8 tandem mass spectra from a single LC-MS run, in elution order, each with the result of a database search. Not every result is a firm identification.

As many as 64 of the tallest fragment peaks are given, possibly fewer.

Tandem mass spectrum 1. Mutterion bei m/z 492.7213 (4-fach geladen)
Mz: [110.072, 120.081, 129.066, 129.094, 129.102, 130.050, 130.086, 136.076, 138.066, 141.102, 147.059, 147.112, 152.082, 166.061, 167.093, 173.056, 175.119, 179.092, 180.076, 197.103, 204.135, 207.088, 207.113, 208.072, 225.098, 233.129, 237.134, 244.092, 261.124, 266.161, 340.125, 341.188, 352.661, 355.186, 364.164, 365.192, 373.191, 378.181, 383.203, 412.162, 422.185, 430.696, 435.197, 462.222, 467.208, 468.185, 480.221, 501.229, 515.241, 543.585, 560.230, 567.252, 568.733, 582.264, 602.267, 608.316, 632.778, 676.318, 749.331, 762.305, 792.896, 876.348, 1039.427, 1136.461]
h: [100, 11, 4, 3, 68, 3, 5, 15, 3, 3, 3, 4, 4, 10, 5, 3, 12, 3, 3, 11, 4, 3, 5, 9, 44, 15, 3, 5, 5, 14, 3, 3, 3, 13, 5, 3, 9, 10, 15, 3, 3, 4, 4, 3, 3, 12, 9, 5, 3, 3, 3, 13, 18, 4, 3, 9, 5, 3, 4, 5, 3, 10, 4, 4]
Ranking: {"SHDGAVHKPYNC(cam)SHC(pam)GK": "90%"}
Modifications: carbamidomethylation on C12 and propionamide on C15; Molecular formula: C81H122N28O26S2; Cleavages seen: 13 of 16
Explained peaks:
110.072  Imm-H
129.066  int. GA
129.102  y1-H2O
130.086  y1-NH3
136.076  Imm-Y
147.112  y1
173.056  int. DG
197.103  a2
204.135  y2
207.088  b2-H2O
225.098  b2
233.129  int. PY-CO
237.134  int. VH
244.092  int. DGA
261.124  int. PY
266.161  int. HK
340.125  b3
352.661  b7++
365.192  int. GAVH
378.181  y3
422.185  y10+++
468.185  b5
515.241  y4
543.585  y14+++
567.252  b6
568.733  y9++
602.267  y5
632.778  y10++
762.305  y6
876.348  y7
1136.461  y9

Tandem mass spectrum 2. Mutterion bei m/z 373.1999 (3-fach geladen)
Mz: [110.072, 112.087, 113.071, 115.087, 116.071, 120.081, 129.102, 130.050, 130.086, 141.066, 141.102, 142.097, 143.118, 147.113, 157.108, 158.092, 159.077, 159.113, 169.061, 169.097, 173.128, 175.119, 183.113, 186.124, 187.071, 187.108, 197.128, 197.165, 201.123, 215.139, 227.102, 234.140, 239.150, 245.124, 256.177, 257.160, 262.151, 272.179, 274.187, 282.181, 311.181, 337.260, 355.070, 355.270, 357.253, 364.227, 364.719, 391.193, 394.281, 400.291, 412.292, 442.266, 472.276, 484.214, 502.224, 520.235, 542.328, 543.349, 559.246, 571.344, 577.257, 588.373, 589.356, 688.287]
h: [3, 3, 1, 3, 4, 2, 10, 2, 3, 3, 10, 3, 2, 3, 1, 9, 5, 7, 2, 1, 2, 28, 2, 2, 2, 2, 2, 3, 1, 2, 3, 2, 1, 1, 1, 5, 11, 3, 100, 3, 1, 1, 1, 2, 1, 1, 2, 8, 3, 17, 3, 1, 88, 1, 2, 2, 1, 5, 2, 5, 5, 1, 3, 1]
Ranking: {"(cam)-KLLEGEESR": "70%", "K(cam)LLEGEESR": "20%"}
Localization is not certain.
Explained peaks, assuming the first:
112.087  Imm-R-NH3
141.102  b2-H2O++
157.108  y1-H2O
158.092  y1-NH3
175.119  y1
186.124  b1
245.124  y2-NH3
262.151  y2
282.181  b2-NH3
391.193  y3
394.281  b3-H2O
412.292  b3
502.224  y4-H2O
520.235  y4
559.246  y5-H2O
577.257  y5
688.287  y6-H2O

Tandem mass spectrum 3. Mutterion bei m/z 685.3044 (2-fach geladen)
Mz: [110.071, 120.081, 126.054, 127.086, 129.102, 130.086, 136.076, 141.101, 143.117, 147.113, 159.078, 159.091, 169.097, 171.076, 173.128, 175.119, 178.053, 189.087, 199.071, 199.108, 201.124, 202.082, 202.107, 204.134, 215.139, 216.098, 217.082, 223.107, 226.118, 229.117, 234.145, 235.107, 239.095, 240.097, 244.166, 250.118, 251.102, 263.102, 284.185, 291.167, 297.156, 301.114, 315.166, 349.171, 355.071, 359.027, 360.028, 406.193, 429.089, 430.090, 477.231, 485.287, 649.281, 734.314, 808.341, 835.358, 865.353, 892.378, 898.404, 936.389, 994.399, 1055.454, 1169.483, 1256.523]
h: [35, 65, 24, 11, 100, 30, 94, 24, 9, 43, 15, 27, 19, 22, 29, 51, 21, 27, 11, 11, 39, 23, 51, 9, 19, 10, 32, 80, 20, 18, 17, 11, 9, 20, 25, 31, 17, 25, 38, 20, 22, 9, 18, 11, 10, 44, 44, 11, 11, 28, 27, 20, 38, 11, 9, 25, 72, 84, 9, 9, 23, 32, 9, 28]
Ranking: {"ISNYGWD(cam)QSDK": "70%", "something else": "30%"}
Explained peaks:
129.102  y1-H2O
130.086  y1-NH3
136.076  Imm-Y
147.113  y1
159.091  Imm-W
173.128  a2
201.124  b2
297.156  b3-H2O
315.166  b3
349.171  y3
477.231  y4
649.281  y5
835.358  y6
892.378  y7
1055.454  y8
1169.483  y9
1256.523  y10

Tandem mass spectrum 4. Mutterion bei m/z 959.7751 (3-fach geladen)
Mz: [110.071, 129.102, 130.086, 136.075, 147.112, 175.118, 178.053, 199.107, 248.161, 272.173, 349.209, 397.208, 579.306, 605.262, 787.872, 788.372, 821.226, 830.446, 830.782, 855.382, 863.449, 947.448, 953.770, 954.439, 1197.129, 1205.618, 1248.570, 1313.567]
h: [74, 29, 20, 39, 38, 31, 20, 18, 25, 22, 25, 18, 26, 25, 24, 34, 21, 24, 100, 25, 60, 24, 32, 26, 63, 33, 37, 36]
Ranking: {"QQHEM(ox)C(cam)LNHSNQFTQLGNITETTK picked at isotope +2": "60%", "QQHEM(ox)C(cam)LNHSN(deam)QFTQLGNITETTK picked at isotope +1": "10%", "QQHEM(ox)C(cam)LN(deam)HSNQFTQLGNITETTK picked at isotope +1": "10%", "something else": "20%"}
Either deamidation, or the instrument picked a heavier isotope.
Explained peaks, assuming the first:
110.071  Imm-H
129.102  y1-H2O
130.086  y1-NH3
147.112  y1
248.161  y2
349.209  y3
579.306  y5
863.449  y8
1205.618  y11

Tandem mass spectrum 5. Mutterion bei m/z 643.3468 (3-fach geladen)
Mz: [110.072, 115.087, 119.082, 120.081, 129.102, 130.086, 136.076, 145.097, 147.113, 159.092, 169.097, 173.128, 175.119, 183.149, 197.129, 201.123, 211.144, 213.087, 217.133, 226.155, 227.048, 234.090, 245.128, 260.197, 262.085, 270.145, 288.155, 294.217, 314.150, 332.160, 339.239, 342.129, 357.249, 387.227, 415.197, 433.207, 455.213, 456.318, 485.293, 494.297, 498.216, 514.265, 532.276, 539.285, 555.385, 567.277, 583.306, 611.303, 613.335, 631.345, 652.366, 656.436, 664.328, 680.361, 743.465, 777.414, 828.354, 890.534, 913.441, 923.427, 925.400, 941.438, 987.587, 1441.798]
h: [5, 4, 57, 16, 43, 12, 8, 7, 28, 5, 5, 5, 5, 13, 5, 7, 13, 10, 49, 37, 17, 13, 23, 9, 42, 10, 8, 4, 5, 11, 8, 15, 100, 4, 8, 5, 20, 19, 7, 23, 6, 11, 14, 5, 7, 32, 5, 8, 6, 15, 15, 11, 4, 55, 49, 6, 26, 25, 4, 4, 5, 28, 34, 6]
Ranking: not identified

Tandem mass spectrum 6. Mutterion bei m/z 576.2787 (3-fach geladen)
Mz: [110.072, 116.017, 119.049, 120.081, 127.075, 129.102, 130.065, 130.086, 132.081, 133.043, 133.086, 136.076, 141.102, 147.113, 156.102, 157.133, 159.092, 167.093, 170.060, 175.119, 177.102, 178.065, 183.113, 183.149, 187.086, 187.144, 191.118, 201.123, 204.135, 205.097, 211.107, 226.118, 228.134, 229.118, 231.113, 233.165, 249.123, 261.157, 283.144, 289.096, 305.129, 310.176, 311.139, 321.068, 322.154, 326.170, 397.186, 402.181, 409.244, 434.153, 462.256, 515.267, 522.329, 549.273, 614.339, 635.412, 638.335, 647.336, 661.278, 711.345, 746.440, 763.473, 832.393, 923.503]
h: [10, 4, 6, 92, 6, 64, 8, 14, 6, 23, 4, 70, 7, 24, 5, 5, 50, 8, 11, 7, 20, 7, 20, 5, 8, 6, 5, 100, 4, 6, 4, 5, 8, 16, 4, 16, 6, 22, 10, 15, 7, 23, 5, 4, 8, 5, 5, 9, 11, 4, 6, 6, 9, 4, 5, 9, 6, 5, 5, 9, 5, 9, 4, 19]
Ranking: {"EVWYFGLH(cam)YVDNK": "25%", "EVWYFGLHYVD(cam)NK": "10%", "something else": "65%"}
Localization is not certain.
Explained peaks, assuming the first:
110.072  Imm-H
120.081  Imm-F
129.102  y1-H2O
130.086  y1-NH3
136.076  Imm-Y
147.113  y1
159.092  Imm-W
177.102  int. FG-CO
201.123  a2
205.097  int. FG
211.107  b2-H2O
229.118  b2
261.157  y2
283.144  int. YF-CO
311.139  int. YF
397.186  b3-H2O
832.393  y6

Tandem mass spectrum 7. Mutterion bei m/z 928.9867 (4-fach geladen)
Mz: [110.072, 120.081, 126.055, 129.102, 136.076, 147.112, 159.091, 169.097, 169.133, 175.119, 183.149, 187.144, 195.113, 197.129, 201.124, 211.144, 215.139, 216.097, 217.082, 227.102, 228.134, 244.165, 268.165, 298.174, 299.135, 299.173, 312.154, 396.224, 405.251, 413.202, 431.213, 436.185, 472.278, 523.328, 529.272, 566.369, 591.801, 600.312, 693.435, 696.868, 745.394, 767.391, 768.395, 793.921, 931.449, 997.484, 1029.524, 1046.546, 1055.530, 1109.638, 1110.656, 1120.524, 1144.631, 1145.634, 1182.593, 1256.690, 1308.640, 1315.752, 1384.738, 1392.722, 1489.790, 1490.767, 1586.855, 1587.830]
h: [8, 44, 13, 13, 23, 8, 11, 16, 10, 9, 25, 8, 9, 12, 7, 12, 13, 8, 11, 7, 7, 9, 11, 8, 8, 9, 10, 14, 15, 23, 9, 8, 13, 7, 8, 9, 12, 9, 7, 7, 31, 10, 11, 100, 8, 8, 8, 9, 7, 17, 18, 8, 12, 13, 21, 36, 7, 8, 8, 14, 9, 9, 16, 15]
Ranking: {"GSQPPSTLAAELSTSPAVQSTLPPPLPVATQHIC(cam)EK picked at isotope +3": "60%", "something else": "40%"}
Explained peaks:
110.072  Imm-H
129.102  y1-H2O
147.112  y1
268.165  int. PAV
299.173  int. AVQ
396.224  int. PAVQ
405.251  int. LPPP
431.213  int. ELST
436.185  y3
591.801  y10++
696.868  y12++
745.394  y13++
768.395  b8
793.921  y14++
1182.593  y10
1392.722  y12
1489.790  y13

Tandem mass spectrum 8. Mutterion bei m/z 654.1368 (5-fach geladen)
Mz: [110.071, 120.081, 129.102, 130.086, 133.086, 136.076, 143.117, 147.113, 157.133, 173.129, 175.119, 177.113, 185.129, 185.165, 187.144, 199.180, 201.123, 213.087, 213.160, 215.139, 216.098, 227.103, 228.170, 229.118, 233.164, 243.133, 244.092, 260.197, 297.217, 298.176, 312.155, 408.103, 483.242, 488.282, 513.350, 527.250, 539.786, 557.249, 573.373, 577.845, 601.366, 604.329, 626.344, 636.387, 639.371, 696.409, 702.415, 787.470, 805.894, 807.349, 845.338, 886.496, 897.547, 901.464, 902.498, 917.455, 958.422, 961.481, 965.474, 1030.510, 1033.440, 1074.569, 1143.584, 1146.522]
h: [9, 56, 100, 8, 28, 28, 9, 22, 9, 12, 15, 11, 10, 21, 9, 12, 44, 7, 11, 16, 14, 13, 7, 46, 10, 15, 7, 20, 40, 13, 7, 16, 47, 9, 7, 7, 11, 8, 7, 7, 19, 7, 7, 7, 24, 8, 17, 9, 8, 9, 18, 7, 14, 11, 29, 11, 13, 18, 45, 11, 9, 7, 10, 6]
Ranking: no reliable match

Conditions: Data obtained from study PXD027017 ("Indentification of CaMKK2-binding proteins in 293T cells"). The biological material was derived from Homo sapiens. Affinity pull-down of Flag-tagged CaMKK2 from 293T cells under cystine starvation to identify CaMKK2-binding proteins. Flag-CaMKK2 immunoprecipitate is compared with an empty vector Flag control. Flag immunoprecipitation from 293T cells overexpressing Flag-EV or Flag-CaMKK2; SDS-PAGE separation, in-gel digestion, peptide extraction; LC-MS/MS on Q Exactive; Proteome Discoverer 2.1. Experimental condition: strain: HEK293T; material: cells; genotype: Flag empty vector; treatment: pull-down control (Flag empty vector); extract: anti-Flag immunoprecipitate. The sample was digested using trypsin. Fragmentation by HCD; spectra measured on Q Exactive.